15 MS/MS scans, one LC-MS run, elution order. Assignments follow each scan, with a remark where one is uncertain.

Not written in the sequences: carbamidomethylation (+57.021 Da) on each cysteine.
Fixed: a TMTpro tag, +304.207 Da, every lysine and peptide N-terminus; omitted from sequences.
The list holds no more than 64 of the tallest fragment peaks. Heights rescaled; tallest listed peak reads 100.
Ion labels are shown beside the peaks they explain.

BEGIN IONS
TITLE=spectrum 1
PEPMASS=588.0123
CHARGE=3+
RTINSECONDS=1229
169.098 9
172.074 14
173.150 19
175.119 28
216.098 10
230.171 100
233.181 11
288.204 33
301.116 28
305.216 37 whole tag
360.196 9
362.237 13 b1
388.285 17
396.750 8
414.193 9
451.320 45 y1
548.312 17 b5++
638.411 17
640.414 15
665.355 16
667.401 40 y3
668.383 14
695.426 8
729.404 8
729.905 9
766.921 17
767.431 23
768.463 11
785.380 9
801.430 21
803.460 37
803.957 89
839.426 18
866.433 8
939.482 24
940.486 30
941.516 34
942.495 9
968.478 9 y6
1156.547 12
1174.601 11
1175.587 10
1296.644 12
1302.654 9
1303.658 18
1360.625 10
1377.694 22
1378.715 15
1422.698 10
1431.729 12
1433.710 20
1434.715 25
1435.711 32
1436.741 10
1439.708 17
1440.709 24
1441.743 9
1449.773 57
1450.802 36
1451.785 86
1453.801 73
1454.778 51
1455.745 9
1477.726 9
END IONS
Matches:
- GKEGDSEK [0.45]

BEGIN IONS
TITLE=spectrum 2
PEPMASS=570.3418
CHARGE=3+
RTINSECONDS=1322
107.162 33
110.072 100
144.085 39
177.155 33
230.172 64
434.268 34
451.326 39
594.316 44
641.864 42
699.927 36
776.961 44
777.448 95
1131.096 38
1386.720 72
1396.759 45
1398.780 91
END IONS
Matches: unassigned

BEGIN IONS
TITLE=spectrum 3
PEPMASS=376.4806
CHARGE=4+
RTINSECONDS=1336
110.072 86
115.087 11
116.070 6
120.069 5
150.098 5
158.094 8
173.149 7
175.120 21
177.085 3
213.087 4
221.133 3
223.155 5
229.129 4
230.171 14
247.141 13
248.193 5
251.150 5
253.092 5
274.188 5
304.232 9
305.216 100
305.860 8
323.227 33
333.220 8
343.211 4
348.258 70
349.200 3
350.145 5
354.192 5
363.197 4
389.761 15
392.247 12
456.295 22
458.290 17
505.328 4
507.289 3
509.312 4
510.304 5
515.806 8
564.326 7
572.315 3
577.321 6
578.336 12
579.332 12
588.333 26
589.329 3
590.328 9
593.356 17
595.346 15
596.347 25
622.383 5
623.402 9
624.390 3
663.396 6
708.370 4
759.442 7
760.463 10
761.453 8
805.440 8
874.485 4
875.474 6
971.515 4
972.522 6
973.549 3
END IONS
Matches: none found

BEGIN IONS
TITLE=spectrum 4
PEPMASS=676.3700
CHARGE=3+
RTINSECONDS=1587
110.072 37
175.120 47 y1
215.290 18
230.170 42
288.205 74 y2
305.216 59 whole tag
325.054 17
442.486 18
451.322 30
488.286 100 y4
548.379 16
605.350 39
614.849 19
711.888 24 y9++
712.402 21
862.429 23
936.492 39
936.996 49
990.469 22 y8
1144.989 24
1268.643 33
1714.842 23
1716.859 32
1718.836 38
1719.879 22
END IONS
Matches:
- GGADKQQMDAELR [0.90]
Intensity explained: 38%; Protein: Voltage-dependent P/Q-type calcium channel subunit alpha-1A (Cacna1a, P97445); Position in protein: 1863-1875; Species: Mus musculus

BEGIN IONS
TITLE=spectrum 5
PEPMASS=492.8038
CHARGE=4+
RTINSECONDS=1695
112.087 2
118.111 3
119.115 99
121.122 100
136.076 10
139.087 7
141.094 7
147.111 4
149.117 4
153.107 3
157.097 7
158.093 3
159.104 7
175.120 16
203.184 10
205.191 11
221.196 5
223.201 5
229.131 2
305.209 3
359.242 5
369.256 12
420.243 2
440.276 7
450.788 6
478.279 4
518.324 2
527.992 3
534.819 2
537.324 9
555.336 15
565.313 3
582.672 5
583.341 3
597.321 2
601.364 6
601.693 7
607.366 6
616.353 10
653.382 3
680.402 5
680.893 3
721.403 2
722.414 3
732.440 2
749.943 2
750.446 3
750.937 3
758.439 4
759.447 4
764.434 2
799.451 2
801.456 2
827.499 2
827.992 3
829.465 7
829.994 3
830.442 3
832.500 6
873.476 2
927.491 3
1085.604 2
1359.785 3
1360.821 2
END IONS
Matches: no confident match

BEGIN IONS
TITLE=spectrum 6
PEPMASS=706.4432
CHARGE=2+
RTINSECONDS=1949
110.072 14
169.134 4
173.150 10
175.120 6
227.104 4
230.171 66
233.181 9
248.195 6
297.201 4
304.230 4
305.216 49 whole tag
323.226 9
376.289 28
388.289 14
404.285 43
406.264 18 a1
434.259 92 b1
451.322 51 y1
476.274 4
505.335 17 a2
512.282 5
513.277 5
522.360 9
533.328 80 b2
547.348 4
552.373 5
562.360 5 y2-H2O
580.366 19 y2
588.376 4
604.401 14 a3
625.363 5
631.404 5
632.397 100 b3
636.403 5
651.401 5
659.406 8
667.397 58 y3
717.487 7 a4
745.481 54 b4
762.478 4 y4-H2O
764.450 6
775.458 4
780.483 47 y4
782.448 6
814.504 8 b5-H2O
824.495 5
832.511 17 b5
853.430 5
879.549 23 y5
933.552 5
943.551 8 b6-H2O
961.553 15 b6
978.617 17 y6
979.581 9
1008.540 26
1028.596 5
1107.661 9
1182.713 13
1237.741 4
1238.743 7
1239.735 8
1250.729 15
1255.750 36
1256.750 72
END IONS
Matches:
- EVVLSEK [0.90]
Intensity explained: 57%

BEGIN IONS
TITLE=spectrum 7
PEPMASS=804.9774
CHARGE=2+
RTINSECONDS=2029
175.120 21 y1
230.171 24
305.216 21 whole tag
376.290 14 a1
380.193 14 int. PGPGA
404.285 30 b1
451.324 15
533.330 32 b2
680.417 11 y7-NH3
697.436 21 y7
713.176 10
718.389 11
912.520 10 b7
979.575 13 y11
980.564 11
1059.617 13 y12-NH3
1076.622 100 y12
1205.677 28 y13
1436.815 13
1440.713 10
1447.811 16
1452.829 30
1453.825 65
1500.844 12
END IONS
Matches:
- VEPGPGAPAAVLAR [0.90]
Intensity explained: 60%; Protein: MAP7 domain-containing protein 1 (Map7d1, A2AJI0); Position in protein: 7-20; Species: Mus musculus

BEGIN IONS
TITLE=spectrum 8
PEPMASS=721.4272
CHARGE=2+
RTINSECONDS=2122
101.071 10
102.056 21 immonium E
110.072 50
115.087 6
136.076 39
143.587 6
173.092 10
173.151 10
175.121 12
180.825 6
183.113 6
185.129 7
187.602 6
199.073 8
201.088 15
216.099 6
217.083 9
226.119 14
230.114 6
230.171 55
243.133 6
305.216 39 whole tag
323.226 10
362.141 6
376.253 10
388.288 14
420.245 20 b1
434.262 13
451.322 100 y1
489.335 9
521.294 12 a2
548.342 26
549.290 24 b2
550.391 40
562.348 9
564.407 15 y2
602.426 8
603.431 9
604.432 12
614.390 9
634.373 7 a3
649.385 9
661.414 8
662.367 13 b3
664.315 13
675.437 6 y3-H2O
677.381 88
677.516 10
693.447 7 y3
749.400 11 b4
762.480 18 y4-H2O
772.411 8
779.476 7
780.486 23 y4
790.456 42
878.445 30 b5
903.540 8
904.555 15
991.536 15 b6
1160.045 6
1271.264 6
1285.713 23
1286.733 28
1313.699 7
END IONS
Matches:
- DEISELK [0.85]
Intensity explained: 33%

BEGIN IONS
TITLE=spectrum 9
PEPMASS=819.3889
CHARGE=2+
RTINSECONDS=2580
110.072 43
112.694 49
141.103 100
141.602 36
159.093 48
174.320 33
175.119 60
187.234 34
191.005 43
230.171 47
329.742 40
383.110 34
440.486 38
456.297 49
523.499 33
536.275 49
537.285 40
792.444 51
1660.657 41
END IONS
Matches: none found

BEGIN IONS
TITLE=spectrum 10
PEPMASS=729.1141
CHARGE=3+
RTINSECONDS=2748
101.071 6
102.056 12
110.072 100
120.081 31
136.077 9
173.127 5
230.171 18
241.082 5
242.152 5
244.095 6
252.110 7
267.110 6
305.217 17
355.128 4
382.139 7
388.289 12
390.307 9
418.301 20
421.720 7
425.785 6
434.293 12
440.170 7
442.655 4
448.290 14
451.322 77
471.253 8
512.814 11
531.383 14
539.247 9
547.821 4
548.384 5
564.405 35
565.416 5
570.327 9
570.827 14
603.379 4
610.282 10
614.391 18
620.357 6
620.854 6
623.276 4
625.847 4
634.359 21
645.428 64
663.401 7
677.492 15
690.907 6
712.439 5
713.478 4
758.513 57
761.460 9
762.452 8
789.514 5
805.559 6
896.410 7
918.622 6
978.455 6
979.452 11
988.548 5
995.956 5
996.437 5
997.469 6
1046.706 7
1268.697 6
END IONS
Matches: no reliable match

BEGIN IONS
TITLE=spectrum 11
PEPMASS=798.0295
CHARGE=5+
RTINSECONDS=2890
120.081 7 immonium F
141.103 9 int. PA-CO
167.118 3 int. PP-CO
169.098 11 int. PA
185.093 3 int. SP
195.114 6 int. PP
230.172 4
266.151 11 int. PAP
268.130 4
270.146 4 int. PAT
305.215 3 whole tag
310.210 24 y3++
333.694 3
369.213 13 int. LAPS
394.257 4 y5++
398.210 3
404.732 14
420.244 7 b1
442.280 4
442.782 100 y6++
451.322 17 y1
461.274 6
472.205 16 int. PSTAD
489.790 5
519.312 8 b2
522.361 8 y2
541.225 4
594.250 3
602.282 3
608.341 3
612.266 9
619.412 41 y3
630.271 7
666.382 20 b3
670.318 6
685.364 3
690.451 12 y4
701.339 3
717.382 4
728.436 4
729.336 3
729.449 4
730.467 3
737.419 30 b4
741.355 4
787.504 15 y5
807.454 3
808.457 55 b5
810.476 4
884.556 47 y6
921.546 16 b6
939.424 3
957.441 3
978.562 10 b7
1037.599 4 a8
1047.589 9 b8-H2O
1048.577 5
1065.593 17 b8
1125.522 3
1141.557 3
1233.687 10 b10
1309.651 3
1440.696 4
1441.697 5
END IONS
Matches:
- DVFAALGSPAPATGASGQASELAPSTADSAVPPAPAK [0.90]
Intensity explained: 79%; Protein: Neural cell adhesion molecule 1 (Ncam1, A0A0A6YY91); Position in protein: 1012-1048; Species: Mus musculus

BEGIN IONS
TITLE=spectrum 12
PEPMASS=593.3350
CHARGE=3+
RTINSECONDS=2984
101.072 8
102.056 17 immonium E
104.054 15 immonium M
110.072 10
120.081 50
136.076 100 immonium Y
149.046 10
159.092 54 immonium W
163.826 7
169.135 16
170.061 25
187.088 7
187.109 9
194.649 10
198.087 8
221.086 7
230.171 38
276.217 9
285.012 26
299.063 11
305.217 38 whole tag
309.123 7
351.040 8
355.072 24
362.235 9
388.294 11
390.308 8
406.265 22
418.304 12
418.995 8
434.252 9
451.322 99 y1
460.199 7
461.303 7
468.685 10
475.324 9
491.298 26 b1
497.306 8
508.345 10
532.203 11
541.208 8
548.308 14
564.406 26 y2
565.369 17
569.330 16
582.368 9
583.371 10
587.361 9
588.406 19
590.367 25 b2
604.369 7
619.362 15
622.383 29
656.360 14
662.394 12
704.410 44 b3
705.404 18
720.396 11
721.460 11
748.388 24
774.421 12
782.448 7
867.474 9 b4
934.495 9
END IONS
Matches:
- WVNYESMLK [0.80]

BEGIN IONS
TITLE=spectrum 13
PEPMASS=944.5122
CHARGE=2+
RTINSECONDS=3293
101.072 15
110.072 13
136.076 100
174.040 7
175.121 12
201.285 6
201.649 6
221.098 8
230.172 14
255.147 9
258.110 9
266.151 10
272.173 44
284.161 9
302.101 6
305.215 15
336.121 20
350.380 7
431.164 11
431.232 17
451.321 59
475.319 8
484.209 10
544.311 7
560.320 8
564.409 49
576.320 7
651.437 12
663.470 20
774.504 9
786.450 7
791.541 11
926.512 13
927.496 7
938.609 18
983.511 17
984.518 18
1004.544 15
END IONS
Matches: no confident match

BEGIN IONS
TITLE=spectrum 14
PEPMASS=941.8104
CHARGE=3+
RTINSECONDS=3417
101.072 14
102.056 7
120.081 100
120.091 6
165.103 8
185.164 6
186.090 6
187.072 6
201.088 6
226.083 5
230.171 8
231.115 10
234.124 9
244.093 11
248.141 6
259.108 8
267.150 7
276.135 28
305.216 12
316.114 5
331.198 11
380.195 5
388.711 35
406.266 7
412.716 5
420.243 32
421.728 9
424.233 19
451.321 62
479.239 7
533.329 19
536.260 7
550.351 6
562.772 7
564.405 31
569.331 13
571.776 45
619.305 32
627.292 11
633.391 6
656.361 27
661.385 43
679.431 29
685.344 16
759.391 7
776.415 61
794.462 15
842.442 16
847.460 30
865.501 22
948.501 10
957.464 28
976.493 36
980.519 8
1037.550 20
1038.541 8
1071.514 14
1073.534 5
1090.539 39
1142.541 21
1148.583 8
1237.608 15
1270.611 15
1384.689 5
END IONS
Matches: no peptide assigned

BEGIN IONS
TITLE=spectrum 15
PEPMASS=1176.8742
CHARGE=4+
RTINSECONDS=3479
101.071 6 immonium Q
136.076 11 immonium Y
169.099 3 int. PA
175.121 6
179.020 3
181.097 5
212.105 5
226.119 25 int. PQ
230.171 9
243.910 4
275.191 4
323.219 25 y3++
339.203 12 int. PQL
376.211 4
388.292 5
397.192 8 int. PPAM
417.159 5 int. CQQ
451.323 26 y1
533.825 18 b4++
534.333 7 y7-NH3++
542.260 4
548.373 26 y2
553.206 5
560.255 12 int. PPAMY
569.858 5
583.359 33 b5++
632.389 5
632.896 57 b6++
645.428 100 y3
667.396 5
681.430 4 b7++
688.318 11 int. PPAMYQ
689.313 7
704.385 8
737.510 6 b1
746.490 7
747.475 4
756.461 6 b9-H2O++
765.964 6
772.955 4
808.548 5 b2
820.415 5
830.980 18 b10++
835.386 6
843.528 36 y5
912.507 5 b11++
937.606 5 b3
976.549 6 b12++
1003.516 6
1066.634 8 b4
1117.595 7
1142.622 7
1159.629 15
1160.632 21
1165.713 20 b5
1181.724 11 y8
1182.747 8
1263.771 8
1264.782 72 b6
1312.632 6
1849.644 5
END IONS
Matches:
- KAEEVVPPAMYQFSQYVCQQTGLEMPQLPTPPK [0.90]
Intensity explained: 75%; Protein: MICOS complex subunit MIC13 (Micos13, Q8R404); Position in protein: 43-75; Species: Mus musculus

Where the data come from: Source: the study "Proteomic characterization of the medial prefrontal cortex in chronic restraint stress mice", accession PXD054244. organism=Mus musculus. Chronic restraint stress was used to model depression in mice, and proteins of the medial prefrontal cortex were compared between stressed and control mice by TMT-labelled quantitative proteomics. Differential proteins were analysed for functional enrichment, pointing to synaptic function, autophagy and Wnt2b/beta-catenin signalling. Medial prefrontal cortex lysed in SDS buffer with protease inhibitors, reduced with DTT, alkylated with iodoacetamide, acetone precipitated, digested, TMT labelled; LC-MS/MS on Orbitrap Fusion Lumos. The protease used was trypsin. Instrument | Orbitrap Fusion Lumos.